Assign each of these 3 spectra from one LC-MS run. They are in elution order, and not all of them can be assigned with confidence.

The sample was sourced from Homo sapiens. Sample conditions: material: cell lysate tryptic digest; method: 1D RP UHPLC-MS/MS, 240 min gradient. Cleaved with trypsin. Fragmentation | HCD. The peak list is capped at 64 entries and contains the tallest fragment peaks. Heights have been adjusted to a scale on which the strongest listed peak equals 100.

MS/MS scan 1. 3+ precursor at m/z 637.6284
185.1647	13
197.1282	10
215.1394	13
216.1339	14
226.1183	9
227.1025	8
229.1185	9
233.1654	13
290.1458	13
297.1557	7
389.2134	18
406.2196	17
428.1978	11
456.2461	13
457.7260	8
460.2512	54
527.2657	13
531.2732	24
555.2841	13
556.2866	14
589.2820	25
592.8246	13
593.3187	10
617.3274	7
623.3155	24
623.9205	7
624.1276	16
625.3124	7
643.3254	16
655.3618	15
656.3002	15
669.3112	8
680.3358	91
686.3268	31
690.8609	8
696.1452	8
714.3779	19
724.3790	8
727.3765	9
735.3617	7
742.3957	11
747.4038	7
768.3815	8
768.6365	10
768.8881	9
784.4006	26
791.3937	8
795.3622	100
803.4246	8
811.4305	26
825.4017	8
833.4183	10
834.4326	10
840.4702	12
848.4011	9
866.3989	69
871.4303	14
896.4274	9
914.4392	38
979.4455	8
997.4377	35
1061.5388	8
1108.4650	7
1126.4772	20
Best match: [Carbamyl]-SKPGAAMVEMADGYAVDR
ID confidence: 99%
PTMs: carbamylation on the N-terminus
From protein: Heterogeneous nuclear ribonucleoprotein L (HNRNPL, P14866)
Neutral mass: 1909.863 Da
Assigned peaks: 290.1458 = y2; 389.2134 = y3; 460.2512 = y4; 623.3155 = y5; 680.3358 = y6; 795.3622 = y7; 866.3989 = y8; 997.4377 = y9; 1126.4772 = y10; 555.2841 = b6; 686.3268 = b7; 914.4392 = b9; 457.7260 = b9++; 1108.4650 = y10-H2O; 896.4274 = b9-H2O; 226.1183 = internal PGA; 229.1185 = internal VE; 297.1557 = internal PGAA; 428.1978 = internal PGAAM; 527.2657 = internal PGAAMV

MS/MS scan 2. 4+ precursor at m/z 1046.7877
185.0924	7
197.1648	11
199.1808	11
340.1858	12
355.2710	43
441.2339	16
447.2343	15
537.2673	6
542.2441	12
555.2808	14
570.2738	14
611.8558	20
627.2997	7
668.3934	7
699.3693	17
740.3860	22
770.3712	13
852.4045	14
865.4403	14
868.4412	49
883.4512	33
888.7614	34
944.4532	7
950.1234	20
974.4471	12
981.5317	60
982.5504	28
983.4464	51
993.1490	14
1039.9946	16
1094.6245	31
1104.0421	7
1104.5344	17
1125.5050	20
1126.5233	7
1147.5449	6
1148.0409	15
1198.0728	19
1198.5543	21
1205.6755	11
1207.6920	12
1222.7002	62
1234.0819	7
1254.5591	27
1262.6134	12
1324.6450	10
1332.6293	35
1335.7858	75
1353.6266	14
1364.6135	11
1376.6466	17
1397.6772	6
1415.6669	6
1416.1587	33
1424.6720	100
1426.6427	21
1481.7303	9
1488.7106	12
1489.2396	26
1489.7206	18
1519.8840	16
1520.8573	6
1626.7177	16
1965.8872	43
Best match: KIIPTLEEGLQLPSPTATSQLPLESDAVEC[Carbamidomethyl]LNYQHYK isolated at M+1
ID confidence: 45%
Alternatives: KIIPTLEEGLQLPSPTATSQ[Deamidated]LPLESDAVEC[Carbamidomethyl]LNYQHYK - 45%
A deamidated peptide is hard to tell from a heavier isotope of the unmodified one.
From protein: Heterogeneous nuclear ribonucleoprotein K (HNRNPK, P61978)
Neutral mass: 4183.122 Da (M+1 peak)
Assigned peaks for the first candidate: 447.2343 = y3; 852.4045 = y6; 1125.5050 = y8; 1254.5591 = y9; 1353.6266 = y10; 1424.6720 = y11; 1626.7177 = y13; 1965.8872 = y16; 983.4464 = y16++; 1039.9946 = y17++; 1104.0421 = y18++; 1147.5449 = y19++; 1198.0728 = y20++; 1332.6293 = y23++; 888.7614 = y23+++; 950.1234 = y25+++; 355.2710 = b3; 1094.6245 = b10; 1222.7002 = b11; 611.8558 = b11++; 1335.7858 = b12; 668.3934 = b12++; 1519.8840 = b14; 974.4471 = y16-H2O++; 1415.6669 = y25-H2O++; 1416.1587 = y25-NH3++; 1205.6755 = b11-NH3; 185.0924 = internal PS; 340.1858 = internal PLE; 441.2339 = internal PTLE; 542.2441 = internal PLESD; 555.2808 = internal PSPTAT; 570.2738 = internal PTLEE; 627.2997 = internal PTLEEG; 1104.5344 = y18++ isotope; 1148.0409 = y19++ isotope

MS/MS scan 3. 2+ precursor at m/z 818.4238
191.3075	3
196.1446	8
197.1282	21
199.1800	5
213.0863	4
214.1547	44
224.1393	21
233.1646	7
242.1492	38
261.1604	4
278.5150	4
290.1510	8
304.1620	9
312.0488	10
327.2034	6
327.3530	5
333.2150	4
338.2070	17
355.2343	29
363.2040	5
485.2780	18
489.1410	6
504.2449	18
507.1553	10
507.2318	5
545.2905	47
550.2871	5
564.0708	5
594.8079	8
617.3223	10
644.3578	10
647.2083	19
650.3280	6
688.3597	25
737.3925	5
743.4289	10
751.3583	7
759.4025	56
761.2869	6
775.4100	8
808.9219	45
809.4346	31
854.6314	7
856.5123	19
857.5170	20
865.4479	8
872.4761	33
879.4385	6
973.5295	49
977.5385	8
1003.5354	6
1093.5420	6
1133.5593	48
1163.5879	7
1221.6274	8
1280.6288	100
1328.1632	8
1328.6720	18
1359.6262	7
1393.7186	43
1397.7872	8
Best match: QLIFC[Carbamidomethyl]TLAALAEER isolated at M+1
ID confidence: 90%
PTMs: carbamidomethylation on C5
From protein: tRNA (guanine(27)-N(2))-dimethyltransferase (TRMT1L, Q7Z2T5)
Neutral mass: 1634.833 Da (M+1 peak)
Assigned peaks: 304.1620 = y2; 504.2449 = y4; 617.3223 = y5; 688.3597 = y6; 759.4025 = y7; 872.4761 = y8; 973.5295 = y9; 1133.5593 = y10; 1280.6288 = y11; 1393.7186 = y12; 242.1492 = b2; 355.2343 = b3; 224.1393 = b2-H2O; 338.2070 = b3-NH3; 485.2780 = b4-NH3; 214.1547 = a2; 808.9219 = p-H2O++; 233.1646 = internal IF-CO; 261.1604 = internal IF; 327.2034 = internal AALA